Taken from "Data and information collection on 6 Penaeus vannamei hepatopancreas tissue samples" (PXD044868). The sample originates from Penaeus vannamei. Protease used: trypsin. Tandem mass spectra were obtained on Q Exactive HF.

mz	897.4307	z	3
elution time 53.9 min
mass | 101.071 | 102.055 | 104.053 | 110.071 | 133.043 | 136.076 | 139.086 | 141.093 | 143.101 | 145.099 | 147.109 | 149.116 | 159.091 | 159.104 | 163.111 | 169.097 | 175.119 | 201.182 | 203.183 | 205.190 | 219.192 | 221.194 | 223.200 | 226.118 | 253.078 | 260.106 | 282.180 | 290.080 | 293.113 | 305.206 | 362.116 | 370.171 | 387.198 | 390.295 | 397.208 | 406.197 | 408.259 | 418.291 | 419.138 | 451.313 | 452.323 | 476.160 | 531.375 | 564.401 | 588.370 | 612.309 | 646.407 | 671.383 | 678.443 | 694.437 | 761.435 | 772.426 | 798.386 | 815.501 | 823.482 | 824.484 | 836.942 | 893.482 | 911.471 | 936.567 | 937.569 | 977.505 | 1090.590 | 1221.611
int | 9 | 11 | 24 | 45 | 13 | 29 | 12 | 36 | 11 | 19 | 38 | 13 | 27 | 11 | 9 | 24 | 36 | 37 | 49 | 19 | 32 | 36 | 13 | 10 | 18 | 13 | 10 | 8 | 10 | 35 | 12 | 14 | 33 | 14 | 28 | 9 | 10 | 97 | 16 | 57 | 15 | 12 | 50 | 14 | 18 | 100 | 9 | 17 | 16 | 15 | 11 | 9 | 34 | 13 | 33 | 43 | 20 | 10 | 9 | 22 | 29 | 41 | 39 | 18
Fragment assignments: 175.12 y1 | 387.20 y3 | 612.31 y5 | 798.39 y6 | 911.47 y7 | 531.38 b2 | 646.41 b3 | 761.44 b4 | 977.51 b6 | 1090.59 b7 | 370.17 y3-NH3 | 101.07 imm. Q | 102.06 imm. E | 104.05 imm. M | 159.09 imm. W
Possible sequences:
  (itraq8)-IIDDSEIMQEDDALWPQPDR, probability 0.99
Formula: C109[13C]7H180N29[15N]O41S | Monoisotopic mass: 2689.2848 Da | Mass error: -5.4 ppm | Bonds covered: 10 of 19 | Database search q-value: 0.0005 | Taxon: Penaeus vannamei | Residues whose order the peaks leave open: I1-I2, S5-E6, M8-A13, P16-Q17, P18-D19